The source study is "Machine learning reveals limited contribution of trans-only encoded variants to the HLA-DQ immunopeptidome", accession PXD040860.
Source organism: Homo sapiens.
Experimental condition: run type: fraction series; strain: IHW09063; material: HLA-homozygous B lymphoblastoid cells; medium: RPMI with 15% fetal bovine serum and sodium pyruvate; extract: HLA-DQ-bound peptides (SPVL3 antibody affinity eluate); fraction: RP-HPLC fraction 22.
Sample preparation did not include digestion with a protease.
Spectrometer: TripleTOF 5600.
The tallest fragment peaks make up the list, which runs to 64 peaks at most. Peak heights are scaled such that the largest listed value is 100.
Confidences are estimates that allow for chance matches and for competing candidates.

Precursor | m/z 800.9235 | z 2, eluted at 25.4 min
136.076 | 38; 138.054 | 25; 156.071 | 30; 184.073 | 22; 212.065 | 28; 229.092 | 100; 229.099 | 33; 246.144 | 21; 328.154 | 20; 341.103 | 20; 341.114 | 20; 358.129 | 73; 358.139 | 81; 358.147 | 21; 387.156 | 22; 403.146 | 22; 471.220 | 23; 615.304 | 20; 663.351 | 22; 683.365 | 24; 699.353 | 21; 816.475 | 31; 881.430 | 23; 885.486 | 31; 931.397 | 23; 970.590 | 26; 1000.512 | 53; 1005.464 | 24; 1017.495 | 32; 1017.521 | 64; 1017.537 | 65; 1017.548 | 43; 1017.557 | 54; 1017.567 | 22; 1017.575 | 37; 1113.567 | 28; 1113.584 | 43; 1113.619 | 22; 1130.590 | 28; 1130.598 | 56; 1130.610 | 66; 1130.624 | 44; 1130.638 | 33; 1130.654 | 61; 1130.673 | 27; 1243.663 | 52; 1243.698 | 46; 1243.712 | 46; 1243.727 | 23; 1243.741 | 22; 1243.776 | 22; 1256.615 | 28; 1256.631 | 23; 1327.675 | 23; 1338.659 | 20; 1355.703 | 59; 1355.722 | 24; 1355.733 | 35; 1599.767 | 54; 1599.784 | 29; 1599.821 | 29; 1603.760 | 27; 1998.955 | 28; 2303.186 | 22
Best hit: NNEIISNIRDSVIN, firm, 99%
Cleavages seen: 7 of 13 | Protein: Alpha-mannosidase 2 (MAN2A1, Q16706) | Species: Homo sapiens | Observed mass: 1599.832 Da | Residues whose order the peaks leave open: S6-N7, I8-S11, I13-N14
Peaks accounted for:
246.144: y2
816.475: y7
1017.537: y9
1130.610: y10
1243.698: y11
229.092: b2
358.139: b3
471.220: b4
1256.615: b11
1355.703: b12
1000.512: y9-17
1113.584: y10-17
1355.722: y12-17
212.065: b2-17
341.114: b3-17
881.430: b8-17
1338.659: b12-17